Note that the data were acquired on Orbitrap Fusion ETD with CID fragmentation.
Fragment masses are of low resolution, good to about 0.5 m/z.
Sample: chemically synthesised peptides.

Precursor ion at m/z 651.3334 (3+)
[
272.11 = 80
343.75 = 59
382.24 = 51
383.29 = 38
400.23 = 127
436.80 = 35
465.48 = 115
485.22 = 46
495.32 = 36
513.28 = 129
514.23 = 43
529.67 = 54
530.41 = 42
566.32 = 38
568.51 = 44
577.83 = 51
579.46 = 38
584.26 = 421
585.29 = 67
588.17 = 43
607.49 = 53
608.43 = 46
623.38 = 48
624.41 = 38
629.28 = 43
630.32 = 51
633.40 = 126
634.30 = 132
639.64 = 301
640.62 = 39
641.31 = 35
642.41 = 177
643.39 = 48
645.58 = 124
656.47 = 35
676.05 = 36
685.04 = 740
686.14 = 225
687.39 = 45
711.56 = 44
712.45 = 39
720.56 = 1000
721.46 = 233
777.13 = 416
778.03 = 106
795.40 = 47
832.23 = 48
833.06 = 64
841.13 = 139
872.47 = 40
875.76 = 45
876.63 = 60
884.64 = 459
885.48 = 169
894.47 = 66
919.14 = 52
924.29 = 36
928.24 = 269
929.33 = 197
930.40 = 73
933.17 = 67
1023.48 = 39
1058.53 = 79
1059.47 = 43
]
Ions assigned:
mz,ion
400.23,y3 +KPR
629.28,y5 +TQ
872.47,y8 +GEG
465.48,y9²⁺ +G
1058.53,y10 +E
579.46,y11²⁺ +V
656.47,y13²⁺ +PG
685.04,y14²⁺ +G
720.56,y15²⁺ +A
884.64,y18²⁺ +SQL
928.24,y19²⁺ +S
513.28,b5
584.26,b6 +A
641.31,b7 +G
795.40,b9 +PG
894.47,b10 +V
1023.48,b11 +E
634.30,b14²⁺ +GGE
495.32,b5-H2O
566.32,b6-H2O
623.38,b7-H2O
777.13,y16²⁺ or b17²⁺
841.13,y17²⁺ or b18²⁺
645.58,prec-H2O³⁺
514.23,b5 isotope
585.29,b6 isotope
1059.47,y10 isotope
Suggested sequence: PSSQLAGPGVEGGEGTQKPR - very strong, 99%
Calculated mass: 1950.9759 Da
Precursor mass error: +1.3 ppm
Matched intensity: 62%
Peptide ends: one end was not made by the enzyme
Order not fixed by the main ion series: S3-L5, P8-G9, G13-E14, T16-Q17, K18-R20